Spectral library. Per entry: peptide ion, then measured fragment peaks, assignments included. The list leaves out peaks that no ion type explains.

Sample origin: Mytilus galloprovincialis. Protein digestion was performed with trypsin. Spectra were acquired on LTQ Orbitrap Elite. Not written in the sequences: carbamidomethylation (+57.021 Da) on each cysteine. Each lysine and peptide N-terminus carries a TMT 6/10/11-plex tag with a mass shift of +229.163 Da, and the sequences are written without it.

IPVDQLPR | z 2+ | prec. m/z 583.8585
169.133 6 int(PV-CO)
175.119 18 y1
197.128 5 int(PV)
230.170 100 cleaved tag
255.145 29 y2-NH3
272.172 16 y2
312.155 12 int(PVD)
315.259 42 a1
343.254 37 b1
440.213 24 int(PVDQ)
513.314 53 y4
539.377 10 b3
553.298 13 int(PVDQL)
628.340 10 y5
654.403 31 b4
727.412 12 y6
782.461 17 b5
824.463 99 y7
How sure: 99%